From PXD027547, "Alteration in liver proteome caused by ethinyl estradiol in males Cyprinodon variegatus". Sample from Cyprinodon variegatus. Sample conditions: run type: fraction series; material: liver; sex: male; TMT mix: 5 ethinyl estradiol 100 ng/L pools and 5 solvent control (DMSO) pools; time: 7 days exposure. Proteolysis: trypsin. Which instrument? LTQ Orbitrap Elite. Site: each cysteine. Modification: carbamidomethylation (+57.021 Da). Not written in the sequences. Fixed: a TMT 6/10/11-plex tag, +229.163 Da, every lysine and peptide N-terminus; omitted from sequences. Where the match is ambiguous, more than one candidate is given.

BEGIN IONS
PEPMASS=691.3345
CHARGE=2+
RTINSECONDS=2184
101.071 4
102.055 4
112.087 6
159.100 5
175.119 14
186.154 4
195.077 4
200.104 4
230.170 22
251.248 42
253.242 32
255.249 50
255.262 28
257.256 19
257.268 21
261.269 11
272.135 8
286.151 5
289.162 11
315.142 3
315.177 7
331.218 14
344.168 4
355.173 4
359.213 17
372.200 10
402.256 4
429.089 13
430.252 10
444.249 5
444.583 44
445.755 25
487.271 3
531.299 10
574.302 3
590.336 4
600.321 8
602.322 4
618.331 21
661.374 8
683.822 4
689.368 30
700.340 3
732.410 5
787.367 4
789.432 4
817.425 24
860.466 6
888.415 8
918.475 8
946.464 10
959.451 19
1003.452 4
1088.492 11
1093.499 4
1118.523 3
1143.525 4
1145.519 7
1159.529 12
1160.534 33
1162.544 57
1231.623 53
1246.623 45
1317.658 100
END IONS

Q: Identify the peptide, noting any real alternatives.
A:
  EATSAQEM[Oxidation]NR - almost certain

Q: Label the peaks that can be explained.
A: imm Q 101.071 | imm E 102.055 | imm R-NH3 112.087 | y1 175.119 | cleaved tag 230.170 | y2-NH3 272.135 | y2 289.162 | a1 331.218 | b1 359.213 | y3-CH4SO 372.200 | a2 402.256 | b2 430.252 | b3 531.299 | a4 590.336 | b4-H2O 600.321 | b4 618.331 | a5 661.374 | b5 689.368 | y6-CH4SO 700.340 | y7-CH4SO 787.367 | a6 789.432 | b6 817.425 | y8-CH4SO 888.415 | a7 918.475 | b7 946.464 | y9-CH4SO 959.451 | b8 1093.499

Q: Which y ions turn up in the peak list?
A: y1 and y2.

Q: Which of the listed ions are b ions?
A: b1, b2, b3, b4, b5, b6, b7 and b8.